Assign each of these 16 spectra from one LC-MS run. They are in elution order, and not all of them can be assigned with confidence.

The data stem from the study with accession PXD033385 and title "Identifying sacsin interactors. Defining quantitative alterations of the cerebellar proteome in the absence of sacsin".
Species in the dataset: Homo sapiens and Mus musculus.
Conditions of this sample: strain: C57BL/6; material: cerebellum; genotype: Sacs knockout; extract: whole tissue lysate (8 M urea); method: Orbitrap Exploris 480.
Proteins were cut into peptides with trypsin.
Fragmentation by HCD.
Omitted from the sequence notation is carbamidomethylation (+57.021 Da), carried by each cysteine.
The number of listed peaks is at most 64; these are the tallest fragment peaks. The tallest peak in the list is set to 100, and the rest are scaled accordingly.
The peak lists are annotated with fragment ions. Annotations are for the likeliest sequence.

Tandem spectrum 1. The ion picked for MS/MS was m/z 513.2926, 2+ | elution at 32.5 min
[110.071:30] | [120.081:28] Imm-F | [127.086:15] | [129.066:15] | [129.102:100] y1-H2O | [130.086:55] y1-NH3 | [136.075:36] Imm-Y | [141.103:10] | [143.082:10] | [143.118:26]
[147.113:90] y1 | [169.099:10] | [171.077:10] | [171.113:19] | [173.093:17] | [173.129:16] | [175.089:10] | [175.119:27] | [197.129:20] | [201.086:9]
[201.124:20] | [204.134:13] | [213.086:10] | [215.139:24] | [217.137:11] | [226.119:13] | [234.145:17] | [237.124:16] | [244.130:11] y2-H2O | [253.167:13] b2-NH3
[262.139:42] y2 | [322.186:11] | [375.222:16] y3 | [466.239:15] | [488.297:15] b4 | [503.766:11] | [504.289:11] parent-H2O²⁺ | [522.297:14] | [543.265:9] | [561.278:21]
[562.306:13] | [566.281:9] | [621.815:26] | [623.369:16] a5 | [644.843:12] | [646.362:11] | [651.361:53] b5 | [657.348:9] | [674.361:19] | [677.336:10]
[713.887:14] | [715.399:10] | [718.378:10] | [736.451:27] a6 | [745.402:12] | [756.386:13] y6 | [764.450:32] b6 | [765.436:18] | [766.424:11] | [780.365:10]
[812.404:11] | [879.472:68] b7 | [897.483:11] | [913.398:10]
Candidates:
  LRAFYLDK: 98%
Molecular formula: C49H76N12O12
Share of listed intensity explained: 48%

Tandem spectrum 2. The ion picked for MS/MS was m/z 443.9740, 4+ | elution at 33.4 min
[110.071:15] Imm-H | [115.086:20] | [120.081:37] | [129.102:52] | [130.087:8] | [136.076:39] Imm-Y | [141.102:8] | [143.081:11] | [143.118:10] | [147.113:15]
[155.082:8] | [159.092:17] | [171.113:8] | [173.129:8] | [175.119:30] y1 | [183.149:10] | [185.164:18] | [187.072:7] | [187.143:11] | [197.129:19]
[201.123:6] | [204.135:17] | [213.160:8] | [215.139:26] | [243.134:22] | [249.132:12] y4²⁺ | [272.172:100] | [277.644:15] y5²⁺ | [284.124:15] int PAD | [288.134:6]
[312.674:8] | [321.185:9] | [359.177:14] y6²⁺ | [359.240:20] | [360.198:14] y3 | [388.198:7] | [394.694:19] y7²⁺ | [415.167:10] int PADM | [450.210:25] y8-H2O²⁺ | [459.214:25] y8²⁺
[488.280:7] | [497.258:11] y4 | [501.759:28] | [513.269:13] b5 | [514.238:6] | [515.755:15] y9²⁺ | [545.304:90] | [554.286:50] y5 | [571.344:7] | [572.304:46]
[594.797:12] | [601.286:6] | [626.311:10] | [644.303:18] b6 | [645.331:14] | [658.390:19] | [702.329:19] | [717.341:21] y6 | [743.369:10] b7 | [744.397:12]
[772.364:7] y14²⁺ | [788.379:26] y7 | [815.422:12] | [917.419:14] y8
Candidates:
  TKPADMVIEAYGHGQR: 99%
Molecular formula: C76H121N23O24S
Share of listed intensity explained: 35%
Likely co-fragmented peptide: KLENSPLGEALR, 3+, precursor 442.92. Ions: y3 (359.24), y4 (488.28), y5 (545.30), b5 (572.30), y6 (658.39)

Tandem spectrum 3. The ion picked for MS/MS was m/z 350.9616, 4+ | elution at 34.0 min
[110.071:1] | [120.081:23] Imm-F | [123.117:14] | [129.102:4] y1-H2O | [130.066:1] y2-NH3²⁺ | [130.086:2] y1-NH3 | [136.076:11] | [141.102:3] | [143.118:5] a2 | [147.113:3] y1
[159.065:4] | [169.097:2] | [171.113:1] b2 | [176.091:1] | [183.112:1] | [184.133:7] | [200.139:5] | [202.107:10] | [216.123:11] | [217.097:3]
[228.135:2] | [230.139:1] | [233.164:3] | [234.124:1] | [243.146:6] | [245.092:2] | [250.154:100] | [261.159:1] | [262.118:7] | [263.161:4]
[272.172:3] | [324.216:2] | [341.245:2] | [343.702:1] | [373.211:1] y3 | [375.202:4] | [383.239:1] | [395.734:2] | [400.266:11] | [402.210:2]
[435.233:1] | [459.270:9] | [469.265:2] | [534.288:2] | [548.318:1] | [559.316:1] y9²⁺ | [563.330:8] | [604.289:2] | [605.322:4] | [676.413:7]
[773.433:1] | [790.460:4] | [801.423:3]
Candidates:
  IGLNLFNKKPEK: 90%
Molecular formula: C65H109N17O17
Share of listed intensity explained: 13%
Likely co-fragmented peptide: IFNLYPRK, 3+, precursor 350.87. Ions: b2 (261.16), b3 (375.20), y3 (400.27), y4 (563.33), y5 (676.41), y6 (790.46)

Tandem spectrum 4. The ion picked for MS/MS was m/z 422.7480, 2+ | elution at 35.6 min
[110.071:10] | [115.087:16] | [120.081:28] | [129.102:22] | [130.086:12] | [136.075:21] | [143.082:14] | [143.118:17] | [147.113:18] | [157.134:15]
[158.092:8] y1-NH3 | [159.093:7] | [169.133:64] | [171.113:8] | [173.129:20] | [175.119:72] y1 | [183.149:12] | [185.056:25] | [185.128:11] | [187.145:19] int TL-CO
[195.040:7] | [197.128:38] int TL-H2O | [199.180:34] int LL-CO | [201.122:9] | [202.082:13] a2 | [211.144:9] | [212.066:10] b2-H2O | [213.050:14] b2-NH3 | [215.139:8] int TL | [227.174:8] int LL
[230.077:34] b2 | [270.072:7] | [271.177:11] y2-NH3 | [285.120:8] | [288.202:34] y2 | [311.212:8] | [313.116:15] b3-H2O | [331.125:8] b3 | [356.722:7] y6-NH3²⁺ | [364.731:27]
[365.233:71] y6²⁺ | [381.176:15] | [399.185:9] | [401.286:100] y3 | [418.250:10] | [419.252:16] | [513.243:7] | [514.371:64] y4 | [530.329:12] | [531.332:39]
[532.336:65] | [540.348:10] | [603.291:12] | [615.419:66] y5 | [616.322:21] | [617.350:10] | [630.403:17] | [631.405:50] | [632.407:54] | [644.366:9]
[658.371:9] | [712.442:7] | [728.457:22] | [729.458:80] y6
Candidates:
  DNTLLLR: 99%
Molecular formula: C36H65N11O12
Share of listed intensity explained: 48%

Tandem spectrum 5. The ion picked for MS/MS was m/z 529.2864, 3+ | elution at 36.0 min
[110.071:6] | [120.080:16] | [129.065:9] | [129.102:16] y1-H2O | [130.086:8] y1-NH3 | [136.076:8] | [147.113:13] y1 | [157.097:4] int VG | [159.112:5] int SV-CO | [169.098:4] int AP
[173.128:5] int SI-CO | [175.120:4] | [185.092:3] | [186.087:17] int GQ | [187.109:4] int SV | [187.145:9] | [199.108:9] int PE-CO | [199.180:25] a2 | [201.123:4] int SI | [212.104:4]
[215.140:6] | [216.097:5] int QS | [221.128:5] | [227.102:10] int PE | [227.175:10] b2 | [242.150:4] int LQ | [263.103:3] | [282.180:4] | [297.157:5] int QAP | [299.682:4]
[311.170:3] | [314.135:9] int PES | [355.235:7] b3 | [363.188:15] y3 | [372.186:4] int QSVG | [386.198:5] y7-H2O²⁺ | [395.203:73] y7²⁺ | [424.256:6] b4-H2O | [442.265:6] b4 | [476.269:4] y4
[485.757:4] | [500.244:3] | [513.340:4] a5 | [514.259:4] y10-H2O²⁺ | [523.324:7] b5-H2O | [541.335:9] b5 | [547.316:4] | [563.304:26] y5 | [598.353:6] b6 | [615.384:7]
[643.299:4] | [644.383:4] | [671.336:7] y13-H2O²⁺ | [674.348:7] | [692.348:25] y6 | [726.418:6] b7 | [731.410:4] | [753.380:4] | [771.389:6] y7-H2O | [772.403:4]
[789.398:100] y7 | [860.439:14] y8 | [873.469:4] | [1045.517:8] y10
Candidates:
  LLQSVGQAPESISEK: 99%
Molecular formula: C68H116N18O25
Share of listed intensity explained: 79%
From protein: NEDD8-activating enzyme E1 regulatory subunit (Nae1, Q8VBW6)

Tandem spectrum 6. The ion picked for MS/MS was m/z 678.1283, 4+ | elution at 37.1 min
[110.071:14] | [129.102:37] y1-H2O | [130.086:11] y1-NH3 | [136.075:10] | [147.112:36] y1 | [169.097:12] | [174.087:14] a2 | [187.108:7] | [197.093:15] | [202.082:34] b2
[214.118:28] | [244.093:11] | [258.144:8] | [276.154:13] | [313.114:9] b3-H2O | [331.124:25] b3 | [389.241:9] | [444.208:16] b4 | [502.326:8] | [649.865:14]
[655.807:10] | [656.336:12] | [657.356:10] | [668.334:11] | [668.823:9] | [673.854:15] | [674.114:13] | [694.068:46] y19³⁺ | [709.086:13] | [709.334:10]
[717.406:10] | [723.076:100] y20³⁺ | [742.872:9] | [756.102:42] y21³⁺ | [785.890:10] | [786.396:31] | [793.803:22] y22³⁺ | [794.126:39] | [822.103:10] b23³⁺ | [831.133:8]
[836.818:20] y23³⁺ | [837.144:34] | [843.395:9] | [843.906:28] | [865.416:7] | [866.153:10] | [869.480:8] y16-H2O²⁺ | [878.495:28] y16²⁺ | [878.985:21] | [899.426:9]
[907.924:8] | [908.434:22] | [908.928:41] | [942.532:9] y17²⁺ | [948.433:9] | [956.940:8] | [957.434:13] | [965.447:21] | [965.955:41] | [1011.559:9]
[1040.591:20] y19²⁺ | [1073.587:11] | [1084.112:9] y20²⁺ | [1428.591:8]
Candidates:
  NSELVSPVKPERLSSGQAERVSLVK: 90%
Molecular formula: C116H201N35O39
Share of listed intensity explained: 43%
From protein: G protein-regulated inducer of neurite outgrowth 1 (Gprin1, Q3UNH4)

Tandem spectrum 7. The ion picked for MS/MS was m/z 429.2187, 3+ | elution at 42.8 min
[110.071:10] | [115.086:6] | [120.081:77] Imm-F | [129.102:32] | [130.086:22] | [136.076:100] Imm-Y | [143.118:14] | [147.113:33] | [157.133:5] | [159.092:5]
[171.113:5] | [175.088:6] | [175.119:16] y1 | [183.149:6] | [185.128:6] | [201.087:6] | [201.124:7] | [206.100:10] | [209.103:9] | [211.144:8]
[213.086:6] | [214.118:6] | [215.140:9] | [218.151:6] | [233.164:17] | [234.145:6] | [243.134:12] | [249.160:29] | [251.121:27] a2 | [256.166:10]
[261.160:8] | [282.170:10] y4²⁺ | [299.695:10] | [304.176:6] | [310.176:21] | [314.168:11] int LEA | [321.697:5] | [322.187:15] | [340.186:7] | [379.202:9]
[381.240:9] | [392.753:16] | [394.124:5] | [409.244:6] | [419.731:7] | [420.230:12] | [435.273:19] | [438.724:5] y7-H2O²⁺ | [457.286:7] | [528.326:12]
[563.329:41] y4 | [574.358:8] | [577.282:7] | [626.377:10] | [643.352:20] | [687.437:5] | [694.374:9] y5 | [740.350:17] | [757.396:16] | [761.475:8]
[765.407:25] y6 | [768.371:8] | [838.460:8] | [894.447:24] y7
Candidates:
  MFLEAMPYKR: 99%
Molecular formula: C59H92N14O14S2
Share of listed intensity explained: 38%
From protein: Rab5 GDP/GTP exchange factor (Rabgef1, Q9JM13)
Likely co-fragmented peptide: HALIIYDDLSK, 3+, precursor 429.90. Ions: y1 (147.11), b2 (209.10), y2 (234.15), b3 (322.19), b4 (435.27), y5 (577.28), y6 (740.35)

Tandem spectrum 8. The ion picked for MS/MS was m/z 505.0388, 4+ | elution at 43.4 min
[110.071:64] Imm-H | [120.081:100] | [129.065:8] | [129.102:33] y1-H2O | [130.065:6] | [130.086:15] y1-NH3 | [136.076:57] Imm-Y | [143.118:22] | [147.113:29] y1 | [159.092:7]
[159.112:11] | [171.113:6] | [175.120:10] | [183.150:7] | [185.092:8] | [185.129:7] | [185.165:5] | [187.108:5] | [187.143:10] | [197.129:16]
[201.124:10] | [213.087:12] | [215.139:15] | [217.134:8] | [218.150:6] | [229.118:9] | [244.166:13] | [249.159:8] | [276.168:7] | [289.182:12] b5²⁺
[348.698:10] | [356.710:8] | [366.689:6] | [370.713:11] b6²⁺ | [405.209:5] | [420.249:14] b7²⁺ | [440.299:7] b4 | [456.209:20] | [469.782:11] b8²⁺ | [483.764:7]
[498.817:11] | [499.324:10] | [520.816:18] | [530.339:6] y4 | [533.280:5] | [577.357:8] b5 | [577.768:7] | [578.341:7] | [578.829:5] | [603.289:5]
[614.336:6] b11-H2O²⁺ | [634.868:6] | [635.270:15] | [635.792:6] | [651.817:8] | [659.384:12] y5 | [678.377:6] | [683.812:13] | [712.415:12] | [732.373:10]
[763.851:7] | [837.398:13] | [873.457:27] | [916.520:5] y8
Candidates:
  RLGLHYVVYSGLENIRK: 99%
Molecular formula: C92H149N27O24
Share of listed intensity explained: 34%
From protein: NmrA-like family domain-containing protein 1 (Nmral1, Q8K2T1)

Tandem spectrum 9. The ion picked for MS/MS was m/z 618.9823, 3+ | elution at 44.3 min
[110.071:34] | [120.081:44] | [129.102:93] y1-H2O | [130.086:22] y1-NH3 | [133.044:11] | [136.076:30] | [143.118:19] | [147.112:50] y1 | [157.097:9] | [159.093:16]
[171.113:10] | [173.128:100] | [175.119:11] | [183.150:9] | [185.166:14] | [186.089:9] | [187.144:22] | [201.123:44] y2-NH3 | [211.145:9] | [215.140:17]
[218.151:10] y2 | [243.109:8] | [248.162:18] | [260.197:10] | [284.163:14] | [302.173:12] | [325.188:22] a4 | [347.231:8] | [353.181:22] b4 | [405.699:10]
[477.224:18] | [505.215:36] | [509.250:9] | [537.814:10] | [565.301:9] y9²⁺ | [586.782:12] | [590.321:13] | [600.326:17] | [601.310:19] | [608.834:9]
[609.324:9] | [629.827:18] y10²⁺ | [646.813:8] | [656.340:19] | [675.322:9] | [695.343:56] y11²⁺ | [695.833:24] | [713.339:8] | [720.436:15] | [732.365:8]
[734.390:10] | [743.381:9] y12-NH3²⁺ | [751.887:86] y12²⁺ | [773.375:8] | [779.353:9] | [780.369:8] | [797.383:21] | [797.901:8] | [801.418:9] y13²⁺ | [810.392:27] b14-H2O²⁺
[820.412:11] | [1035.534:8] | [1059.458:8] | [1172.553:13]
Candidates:
  [-17.0265]-QAAVLMEQERQQEIAK: 90%
Molecular formula: C78H131N23O27S
Share of listed intensity explained: 38%
From protein: Splicing factor 3B subunit 2 (Sf3b2, Q3UJB0)

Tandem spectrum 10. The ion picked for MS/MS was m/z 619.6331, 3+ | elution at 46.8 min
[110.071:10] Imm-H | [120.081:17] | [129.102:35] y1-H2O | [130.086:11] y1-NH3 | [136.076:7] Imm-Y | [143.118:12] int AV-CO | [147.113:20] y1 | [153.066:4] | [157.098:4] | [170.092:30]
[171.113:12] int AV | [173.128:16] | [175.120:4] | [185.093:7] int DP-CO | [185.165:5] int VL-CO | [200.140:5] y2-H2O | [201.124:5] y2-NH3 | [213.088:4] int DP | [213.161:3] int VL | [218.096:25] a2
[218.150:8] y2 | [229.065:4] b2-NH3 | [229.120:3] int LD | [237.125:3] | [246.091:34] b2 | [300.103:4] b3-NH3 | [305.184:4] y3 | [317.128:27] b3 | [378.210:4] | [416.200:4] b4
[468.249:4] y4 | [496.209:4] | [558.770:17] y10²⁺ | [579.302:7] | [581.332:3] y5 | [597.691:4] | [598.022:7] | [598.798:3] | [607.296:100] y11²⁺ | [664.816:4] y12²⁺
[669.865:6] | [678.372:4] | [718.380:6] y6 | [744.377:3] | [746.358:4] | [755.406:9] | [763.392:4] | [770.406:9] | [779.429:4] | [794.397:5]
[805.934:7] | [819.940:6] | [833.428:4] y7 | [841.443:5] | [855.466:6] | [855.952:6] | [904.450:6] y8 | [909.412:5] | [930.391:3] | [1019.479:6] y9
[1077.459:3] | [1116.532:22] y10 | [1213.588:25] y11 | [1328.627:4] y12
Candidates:
  NMAVLDPPDADHLYSAK: 99%
Molecular formula: C81H125N21O27S
Share of listed intensity explained: 70%
From protein: Cell division cycle and apoptosis regulator protein 1 (Ccar1, Q8CH18)

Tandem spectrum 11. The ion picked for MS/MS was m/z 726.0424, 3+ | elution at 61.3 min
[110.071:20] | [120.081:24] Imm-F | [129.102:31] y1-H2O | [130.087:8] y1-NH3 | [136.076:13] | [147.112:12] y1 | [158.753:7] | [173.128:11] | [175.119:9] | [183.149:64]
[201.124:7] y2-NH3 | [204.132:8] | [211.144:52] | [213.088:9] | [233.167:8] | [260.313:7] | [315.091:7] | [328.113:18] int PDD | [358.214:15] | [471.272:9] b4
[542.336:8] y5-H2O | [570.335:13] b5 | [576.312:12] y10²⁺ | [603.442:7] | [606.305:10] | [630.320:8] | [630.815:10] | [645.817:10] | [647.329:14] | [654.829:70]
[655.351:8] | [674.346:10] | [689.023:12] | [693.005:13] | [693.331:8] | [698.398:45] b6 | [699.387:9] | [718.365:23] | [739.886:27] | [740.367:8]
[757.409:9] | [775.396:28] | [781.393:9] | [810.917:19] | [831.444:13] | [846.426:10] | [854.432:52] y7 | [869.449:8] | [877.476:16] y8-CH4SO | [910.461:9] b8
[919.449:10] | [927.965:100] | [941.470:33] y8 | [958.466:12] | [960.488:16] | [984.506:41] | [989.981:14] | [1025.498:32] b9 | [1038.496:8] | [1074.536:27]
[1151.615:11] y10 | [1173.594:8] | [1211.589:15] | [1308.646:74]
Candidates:
  RNVTVQPDDPISFM[+15.9949]QLTAK: 90%
Molecular formula: C94H154N26O31S
Share of listed intensity explained: 27%
Likely co-fragmented peptide: IPIFSAAGLPHNEIAAQICR, 3+, precursor 726.72. Ions: y1 (175.12), b2 (211.14), y5 (647.33), y6 (718.37), y7 (831.44), y8 (960.49), y9 (1074.54), y10 (1211.59), y11 (1308.65)

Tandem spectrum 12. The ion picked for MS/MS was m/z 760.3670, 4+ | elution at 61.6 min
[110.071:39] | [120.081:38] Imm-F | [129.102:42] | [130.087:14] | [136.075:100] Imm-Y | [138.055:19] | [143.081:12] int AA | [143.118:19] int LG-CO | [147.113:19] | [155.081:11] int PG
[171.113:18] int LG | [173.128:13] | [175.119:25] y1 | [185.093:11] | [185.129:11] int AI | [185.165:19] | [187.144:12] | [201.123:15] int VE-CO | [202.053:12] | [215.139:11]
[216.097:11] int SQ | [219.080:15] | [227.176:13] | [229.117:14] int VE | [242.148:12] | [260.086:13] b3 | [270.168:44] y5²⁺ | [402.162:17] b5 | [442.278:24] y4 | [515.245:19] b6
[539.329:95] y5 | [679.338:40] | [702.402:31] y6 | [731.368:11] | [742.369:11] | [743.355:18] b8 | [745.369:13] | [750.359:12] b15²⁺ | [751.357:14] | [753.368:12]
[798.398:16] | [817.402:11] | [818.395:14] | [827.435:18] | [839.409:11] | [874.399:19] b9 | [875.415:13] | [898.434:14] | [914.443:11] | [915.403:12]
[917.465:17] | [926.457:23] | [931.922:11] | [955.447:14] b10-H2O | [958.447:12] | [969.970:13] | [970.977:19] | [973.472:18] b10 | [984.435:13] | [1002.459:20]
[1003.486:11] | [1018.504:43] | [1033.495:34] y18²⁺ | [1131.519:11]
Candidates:
  SGDAAIVEMVPGKPM[+15.9949]CVESFSQYPPLGR: 90%
Molecular formula: C132H208N34O42S3
Share of listed intensity explained: 49%

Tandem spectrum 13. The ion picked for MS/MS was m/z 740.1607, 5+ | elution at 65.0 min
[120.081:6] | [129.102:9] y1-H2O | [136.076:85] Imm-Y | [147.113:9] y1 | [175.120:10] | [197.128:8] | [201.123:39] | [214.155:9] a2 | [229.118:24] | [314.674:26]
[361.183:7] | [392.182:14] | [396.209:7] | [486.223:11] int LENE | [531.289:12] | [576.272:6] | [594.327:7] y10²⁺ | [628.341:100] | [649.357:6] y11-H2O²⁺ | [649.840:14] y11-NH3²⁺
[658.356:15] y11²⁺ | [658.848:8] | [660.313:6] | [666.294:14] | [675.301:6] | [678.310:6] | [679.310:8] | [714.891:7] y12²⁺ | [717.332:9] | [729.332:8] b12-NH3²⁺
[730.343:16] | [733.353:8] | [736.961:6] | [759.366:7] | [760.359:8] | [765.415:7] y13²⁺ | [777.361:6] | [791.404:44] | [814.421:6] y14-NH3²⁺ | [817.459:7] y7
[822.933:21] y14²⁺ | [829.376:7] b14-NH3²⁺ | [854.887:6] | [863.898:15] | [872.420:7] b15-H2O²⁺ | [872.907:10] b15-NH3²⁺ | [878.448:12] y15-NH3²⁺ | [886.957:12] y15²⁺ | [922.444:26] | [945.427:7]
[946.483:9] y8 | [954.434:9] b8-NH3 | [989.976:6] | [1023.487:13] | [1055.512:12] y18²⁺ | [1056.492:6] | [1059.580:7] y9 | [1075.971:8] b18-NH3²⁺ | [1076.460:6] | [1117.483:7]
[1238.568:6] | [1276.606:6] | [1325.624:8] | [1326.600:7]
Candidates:
  QLSDIEERHNHDLSSYQDTIQQLENELRGTK: 90%
Molecular formula: C154H246N48O58
Share of listed intensity explained: 37%
Likely co-fragmented peptide: DLYANTVLSGGTTMYPGIADR, 3+, precursor 739.03. Ions: y1 (175.12), b2 (229.12), y3 (361.18), b3 (392.18), y5 (531.29), y6 (628.34), b6 (678.31), y7 (791.40), y8 (922.44), y9 (1023.49), y13 (1325.62)

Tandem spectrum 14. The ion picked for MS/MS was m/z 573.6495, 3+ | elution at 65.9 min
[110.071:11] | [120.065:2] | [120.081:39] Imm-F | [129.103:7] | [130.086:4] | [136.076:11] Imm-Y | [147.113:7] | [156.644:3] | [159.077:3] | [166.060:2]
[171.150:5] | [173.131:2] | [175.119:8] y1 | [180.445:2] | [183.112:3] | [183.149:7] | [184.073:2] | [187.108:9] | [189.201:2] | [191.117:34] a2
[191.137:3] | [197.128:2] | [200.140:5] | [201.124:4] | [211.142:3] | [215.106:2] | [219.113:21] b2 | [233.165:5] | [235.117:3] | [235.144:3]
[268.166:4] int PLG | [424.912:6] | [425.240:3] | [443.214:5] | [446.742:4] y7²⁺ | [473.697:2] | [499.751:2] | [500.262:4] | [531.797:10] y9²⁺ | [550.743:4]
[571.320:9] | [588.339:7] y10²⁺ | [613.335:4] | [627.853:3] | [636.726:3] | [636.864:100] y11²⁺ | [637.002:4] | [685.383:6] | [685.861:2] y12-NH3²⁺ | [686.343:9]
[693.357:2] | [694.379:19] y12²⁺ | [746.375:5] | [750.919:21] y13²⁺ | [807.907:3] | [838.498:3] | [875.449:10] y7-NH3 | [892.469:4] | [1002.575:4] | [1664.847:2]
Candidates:
  AFIDPLGLPGRPFYR: 99%
Molecular formula: C83H123N21O19
Share of listed intensity explained: 60%
From protein: Glutamate carboxypeptidase 2 (Folh1, O35409)

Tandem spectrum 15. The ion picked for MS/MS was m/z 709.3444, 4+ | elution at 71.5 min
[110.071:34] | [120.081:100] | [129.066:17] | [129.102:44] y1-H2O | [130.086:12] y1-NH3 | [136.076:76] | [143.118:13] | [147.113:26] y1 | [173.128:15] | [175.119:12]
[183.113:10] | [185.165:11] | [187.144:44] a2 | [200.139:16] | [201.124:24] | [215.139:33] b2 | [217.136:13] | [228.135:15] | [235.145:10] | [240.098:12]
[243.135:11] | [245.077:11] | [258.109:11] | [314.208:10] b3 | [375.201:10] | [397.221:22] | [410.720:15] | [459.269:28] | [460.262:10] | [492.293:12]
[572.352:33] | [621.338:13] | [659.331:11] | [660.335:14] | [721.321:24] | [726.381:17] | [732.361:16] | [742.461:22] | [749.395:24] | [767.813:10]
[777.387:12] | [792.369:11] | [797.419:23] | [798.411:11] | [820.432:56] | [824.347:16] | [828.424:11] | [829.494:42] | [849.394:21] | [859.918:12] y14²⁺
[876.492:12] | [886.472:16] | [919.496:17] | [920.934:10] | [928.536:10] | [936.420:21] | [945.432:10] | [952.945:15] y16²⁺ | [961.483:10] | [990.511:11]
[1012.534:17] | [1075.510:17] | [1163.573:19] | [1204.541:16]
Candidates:
  TLVMLDEQGEQLERIEEGM[+15.9949]DQINK: 60%
  other: 40%

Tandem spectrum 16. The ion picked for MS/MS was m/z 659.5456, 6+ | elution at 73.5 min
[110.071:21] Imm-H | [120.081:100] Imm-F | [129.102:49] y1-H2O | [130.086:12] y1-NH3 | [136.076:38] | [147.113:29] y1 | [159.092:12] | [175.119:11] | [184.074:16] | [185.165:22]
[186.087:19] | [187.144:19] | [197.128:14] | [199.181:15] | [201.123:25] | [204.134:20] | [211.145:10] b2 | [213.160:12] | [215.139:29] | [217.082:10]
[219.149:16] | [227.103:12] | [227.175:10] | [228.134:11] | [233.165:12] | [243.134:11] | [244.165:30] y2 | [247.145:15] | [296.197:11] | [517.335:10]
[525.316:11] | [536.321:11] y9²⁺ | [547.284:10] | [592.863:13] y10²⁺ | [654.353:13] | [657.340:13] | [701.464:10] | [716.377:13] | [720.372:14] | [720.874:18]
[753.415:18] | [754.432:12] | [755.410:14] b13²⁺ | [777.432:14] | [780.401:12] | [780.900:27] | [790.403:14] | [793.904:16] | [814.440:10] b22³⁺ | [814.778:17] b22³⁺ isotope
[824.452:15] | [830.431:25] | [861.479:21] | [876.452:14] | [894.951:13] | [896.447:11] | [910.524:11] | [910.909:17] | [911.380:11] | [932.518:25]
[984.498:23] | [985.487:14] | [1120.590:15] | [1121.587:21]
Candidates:
  IPEPALIFRDEIDLLALHQAGQLTLILVDHHILPK: 60%
  other: 40%